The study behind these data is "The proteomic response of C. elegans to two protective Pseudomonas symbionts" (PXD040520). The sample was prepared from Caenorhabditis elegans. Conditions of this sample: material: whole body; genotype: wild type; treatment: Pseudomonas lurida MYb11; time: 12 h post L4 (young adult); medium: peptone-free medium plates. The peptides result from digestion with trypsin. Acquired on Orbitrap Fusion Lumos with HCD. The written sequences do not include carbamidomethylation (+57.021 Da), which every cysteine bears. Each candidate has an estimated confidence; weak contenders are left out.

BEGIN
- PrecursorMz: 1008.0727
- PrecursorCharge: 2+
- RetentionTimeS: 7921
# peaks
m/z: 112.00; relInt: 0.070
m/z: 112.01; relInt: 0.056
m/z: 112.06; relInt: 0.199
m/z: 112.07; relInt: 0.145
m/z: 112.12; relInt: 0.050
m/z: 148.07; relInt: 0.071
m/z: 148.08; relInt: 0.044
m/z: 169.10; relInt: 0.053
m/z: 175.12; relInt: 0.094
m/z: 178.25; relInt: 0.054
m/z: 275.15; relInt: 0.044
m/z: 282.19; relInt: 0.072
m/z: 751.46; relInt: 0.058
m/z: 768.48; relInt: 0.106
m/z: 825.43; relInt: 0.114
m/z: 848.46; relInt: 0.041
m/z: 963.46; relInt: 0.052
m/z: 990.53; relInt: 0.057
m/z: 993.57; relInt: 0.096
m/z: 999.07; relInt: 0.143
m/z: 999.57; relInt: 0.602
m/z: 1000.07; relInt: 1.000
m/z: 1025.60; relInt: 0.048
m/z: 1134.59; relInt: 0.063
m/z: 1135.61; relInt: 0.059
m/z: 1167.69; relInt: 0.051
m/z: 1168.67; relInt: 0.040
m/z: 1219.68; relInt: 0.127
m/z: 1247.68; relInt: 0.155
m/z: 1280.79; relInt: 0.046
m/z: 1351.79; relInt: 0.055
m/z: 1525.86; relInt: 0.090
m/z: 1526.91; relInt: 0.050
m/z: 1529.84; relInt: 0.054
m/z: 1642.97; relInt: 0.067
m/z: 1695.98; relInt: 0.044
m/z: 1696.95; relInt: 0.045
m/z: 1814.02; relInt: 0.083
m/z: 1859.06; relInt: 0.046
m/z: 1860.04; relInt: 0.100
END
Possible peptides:
#1 RYAVSSAIAASGIPALLQAR, 90%
Chemical formula: C89H151N27O26
Calculated monoisotopic mass: 2014.1324 Da
Error: -0.7 ppm
Matched intensity: 63%
Species: Caenorhabditis elegans
Residues the ladder does not order: A3-V4, A7-I8, S11-G12, P14-A19
Annotated peaks:
- 175.12: y1
- 751.46: y7-NH3
- 768.48: y7
- 848.46: b8
- 990.53: b10
- 999.07: parent-H2O^2+
- 999.57: parent-NH3^2+
- 1000.07: parent-NH3^2+ isotope
- 1025.60: y10
- 1134.59: b12
- 1167.69: y12
- 1219.68: a13
- 1247.68: b13
- 1351.79: y14
- 1525.86: y16
- 1695.98: y18
- 1859.06: y19